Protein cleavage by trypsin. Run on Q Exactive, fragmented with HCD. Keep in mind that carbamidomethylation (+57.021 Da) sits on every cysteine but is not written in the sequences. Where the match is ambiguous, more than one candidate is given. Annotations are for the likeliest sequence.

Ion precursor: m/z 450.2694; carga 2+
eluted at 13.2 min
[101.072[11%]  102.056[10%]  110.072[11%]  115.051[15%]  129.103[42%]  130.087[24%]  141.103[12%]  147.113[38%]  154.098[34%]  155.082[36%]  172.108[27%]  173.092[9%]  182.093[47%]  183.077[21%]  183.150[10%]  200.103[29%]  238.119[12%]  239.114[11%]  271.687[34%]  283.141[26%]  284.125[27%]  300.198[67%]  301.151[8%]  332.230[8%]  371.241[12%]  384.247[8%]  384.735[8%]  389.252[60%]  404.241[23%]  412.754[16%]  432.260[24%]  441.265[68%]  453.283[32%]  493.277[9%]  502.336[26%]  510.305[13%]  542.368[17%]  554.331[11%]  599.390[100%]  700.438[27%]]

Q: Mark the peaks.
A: {"y1": 147.11, "y2": 389.25, "y3": 502.34, "y4": 599.39, "y4^2": 300.20, "y5": 700.44, "b2": 200.10, "b3": 301.15, "y1-H2O": 129.10, "y1-NH3": 130.09, "y2-H2O": 371.24, "b2-H2O": 182.09, "b2-NH3": 183.08, "b3-H2O": 283.14, "b3-NH3": 284.13, "b5-H2O": 493.28, "a1": 101.07, "a2": 172.11, "parent-H2O^2": 441.27, "internal AT-H2O": 155.08, "internal AT": 173.09, "internal PLK(+114.04)": 453.28, "internal TPLK(+114.04)": 554.33}

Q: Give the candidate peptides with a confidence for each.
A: QATPLK(+114.04)K (confidence 99%)

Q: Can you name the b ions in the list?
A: b2 and b3.

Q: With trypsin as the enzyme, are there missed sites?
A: No.

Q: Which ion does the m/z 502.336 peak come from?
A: m/z 502.336 is due to y3, that is, the last 3 residues (LKK), charge 1+.

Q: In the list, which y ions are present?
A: y1, y2, y3, y4 and y5.